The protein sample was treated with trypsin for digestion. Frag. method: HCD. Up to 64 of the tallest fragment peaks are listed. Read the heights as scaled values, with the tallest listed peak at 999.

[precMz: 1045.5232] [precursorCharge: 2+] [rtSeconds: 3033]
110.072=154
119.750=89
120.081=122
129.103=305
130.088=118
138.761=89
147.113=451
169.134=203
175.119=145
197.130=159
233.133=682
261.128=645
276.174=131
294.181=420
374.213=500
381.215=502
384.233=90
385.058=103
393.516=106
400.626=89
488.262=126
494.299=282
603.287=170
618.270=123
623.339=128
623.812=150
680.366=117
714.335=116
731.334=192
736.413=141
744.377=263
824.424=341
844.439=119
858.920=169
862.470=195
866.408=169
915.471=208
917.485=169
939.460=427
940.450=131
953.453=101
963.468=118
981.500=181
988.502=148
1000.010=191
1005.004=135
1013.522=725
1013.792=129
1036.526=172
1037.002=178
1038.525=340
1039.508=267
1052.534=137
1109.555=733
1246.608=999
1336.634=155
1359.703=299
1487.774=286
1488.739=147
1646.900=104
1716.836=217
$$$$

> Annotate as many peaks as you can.
y1 +K (147.113), y2 +F (294.181), y3 +S (381.215), y4 +L (494.299), y5 +E (623.339), y7 +SN (824.424), y8 +D (939.460), y9 +V (1038.525), y10 +A (1109.555), y11 +H (1246.608), y11^2+ (623.812), y12 +I (1359.703), y12^2+ (680.366), y14 +GA (1487.774), y14^2+ (744.377), y16 +ND (1716.836), y16^2+ (858.920), y17^2+ +I (915.471), b2 +M(ox)L (261.128), b3 +I (374.213), b4 +N (488.262), b5 +D (603.287), b7 +GA (731.334), b8 +I (844.439), b9 +H (981.500), b10 +A (1052.534), y1-H2O (129.103), y1-NH3 (130.088), y2-H2O (276.174), b2-CH4SO (197.130), b9-H2O (963.468), b13-NH3 (1336.634), a2 (233.133), p-CH4SO^2+ (1013.522), p-H2O^2+ (1036.526), p-NH3^2+ (1037.002), imm H (110.072), imm F (120.081)

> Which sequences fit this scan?
#1 M(ox)LINDGAIHAVDSNELSFK - 99%

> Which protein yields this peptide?
Elongation factor G, mitochondrial (MEF1, P25039), residues 628 to 646.

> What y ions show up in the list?
y1, y2, y3, y4, y5, y7, y8, y9, y10, y11, y12, y14, y16 and y17.

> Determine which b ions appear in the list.
b2, b3, b4, b5, b7, b8, b9 and b10.

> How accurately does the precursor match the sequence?
Since the calculated m/z is 1045.5148, the error works out to +8.1 ppm.